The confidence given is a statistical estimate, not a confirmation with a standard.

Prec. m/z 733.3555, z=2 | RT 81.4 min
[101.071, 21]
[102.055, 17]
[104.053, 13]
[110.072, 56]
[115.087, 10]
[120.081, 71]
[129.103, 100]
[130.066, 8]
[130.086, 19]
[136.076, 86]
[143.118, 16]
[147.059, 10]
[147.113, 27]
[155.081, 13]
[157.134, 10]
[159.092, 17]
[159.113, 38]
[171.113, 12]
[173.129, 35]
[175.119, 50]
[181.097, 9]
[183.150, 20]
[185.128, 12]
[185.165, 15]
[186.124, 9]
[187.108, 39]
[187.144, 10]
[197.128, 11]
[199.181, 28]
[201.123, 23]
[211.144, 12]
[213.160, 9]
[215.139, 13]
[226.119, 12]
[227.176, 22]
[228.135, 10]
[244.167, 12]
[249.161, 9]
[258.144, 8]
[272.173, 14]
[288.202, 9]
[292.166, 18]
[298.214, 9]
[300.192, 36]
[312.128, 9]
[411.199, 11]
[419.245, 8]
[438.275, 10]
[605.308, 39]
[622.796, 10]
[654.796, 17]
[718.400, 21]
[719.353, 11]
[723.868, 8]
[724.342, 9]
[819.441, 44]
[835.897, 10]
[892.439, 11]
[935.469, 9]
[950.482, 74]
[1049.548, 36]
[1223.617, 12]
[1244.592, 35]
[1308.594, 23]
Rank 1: AGGGC[Propionamide]VMTIGEMLR
Posterior probability: 0.99
Alternatives: nothing close
Modifications: propionamide on C5; Calculated mass: 1464.6887 Da; Mass error: +5.3 ppm; Explained intensity: 24%; Backbone bonds with an ion: 8 of 13; From protein: Pre-mRNA-splicing factor 38B (PRPF38B, Q5VTL8); Order not fixed by the main ion series: A1-C5, G10-E11
Interpreted peaks:
175.119: y1
288.202: y2
419.245: y3
605.308: y5
718.400: y6
819.441: y7
950.482: y8
1049.548: y9
101.071: a2
724.342: p-H2O++
102.055: E immonium
104.053: M immonium

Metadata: Species: Homo sapiens. The protease used was trypsin. Instrument: Q Exactive HF; fragmentation: HCD.